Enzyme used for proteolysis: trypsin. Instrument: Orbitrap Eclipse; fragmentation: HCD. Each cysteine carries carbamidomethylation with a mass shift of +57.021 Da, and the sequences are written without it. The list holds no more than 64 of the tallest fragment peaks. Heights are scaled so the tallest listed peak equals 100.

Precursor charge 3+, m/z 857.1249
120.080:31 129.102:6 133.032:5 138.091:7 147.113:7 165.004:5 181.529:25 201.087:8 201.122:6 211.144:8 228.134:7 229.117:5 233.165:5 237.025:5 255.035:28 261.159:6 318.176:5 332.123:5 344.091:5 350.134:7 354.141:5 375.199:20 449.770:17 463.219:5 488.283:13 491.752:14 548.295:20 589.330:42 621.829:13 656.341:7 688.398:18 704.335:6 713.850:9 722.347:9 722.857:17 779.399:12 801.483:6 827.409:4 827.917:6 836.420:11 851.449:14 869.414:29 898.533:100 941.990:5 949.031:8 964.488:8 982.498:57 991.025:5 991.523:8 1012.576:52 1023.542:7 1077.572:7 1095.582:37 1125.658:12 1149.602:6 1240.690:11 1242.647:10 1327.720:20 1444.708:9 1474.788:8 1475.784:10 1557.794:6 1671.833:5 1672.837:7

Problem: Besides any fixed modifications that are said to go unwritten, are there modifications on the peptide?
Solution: No, nothing to report.

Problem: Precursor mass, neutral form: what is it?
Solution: Taking the proton mass 1.00728 off the m/z and then multiplying by 3 gives 2568.353 Da.

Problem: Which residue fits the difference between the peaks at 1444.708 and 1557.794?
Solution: It works out to 113.086, which fits leucine or isoleucine (L/I) (residue mass 113.084).

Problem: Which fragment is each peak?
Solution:
y1 +K 147.113
y2 +N 261.159
y3 +G 318.176
y4 +G 375.199
y5 +L 488.283
y6 +T 589.330
y7 +V 688.398
y8 +L 801.483
y9 +P 898.533
y9 2+ 449.770
y10 +N 1012.576
y11 +L 1125.658
y12 +D 1240.690
y13 +S 1327.720
y14 +F 1474.788
b3 +ESH 354.141
b7 722.347
b8 +F 869.414
b9 +I 982.498
b9 2+ 491.752
b10 +L 1095.582
b10 2+ 548.295
b11 +F 1242.647
b11 2+ 621.829
b13 +SD 1444.708
b13 2+ 722.857
b14 +L 1557.794
b14 2+ 779.399
b15 +N 1671.833
b15 2+ 836.420
b18 2+ +PLV 991.025
y1-H2O 129.102
b7-H2O 704.335
b9-H2O 964.488
b10-H2O 1077.572
b12-H2O 2+ 656.341
b13-H2O 2+ 713.850
b15-H2O 2+ 827.409
p-NH3 3+ 851.449
int TV 201.122
int PL 211.144
int LN 228.134
int DL 229.117
int FSD-H2O 332.123
int FSD 350.134
int LFSD 463.219
imm F 120.080
b15-H2O 2+ isotope 827.917
b18 2+ isotope 991.523
y14 isotope 1475.784
b15 isotope 1672.837

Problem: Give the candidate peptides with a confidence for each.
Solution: ESHPATVFILFSDLNPLVTLGGNK
Conf.: 0.99

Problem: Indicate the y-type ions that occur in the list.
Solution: y1, y2, y3, y4, y5, y6, y7, y8, y9, y10, y11, y12, y13 and y14.

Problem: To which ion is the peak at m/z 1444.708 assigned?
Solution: The peak at m/z 1444.708 is the ion b13, which here means the first 13 residues (ESHPATVFILFSD), charge 1+.

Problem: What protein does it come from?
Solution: NAD-capped RNA hydrolase NUDT12 (NUDT12, Q9BQG2), residues 143 to 166.